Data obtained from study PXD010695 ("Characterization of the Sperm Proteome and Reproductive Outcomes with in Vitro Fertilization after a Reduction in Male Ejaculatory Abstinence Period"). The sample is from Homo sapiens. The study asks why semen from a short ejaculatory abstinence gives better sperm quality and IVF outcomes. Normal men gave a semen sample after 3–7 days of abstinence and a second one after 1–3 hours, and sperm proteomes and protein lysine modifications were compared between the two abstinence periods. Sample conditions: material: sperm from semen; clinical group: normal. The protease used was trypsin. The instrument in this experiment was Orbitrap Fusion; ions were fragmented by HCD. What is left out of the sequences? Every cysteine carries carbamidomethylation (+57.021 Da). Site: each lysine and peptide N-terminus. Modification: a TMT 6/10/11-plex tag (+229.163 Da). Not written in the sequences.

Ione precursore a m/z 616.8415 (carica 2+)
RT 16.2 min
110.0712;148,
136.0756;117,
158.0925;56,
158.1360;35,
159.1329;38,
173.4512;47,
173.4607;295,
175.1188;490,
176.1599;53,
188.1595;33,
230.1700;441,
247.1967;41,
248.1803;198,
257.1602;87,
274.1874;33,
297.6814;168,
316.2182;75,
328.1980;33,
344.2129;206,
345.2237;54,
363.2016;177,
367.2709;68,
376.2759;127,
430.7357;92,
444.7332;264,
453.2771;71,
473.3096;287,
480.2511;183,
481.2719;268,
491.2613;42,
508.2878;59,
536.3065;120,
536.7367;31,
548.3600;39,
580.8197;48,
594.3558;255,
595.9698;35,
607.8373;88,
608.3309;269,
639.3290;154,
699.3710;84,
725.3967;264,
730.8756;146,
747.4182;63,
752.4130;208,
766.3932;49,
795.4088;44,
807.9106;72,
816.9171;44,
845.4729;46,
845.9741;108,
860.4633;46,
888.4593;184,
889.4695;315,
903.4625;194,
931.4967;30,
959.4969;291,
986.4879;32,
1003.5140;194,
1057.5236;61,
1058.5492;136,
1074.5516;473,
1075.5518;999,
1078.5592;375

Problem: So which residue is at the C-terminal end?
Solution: R = arginine.

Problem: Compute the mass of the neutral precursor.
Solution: Multiplying (m/z − 1.00728) by 2 gives a neutral mass of 1231.668 Da.

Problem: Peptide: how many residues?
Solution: It contains 8 residues.

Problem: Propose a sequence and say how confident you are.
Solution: NHLMYAVR
How sure: firm, 99%
Could also be: nothing close

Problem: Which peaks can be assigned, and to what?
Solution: 110.0712 is imm(H); 136.0756 is imm(Y); 158.0925 is y1-NH3; 175.1188 is y1; 230.1700 is tag ion; 257.1602 is y2-NH3; 274.1874 is y2; 316.2182 is a1; 328.1980 is y3-NH3; 344.2129 is b1; 345.2237 is y3; 363.2016 is b4(2+); 444.7332 is b5(2+); 453.2771 is a2; 480.2511 is b6(2+); 481.2719 is b2; 491.2613 is y4-NH3; 508.2878 is y4; 594.3558 is b3; 607.8373 is parent-H2O(2+); 608.3309 is parent-NH3(2+); 639.3290 is y5; 725.3967 is b4; 752.4130 is y6; 860.4633 is a5; 888.4593 is b5; 889.4695 is y7; 931.4967 is a6; 959.4969 is b6

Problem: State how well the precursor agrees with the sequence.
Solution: The error is -1.1 ppm relative to the theoretical m/z of 616.8422.

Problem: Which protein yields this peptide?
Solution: TSC22 domain family protein 3 (TSC22D3, Q99576), residues 63 to 70.

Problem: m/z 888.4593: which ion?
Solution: m/z 888.4593 = b5; the first 5 residues (NHLMY), charge 1+.

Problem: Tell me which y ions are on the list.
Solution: y1, y2, y3, y4, y5, y6 and y7.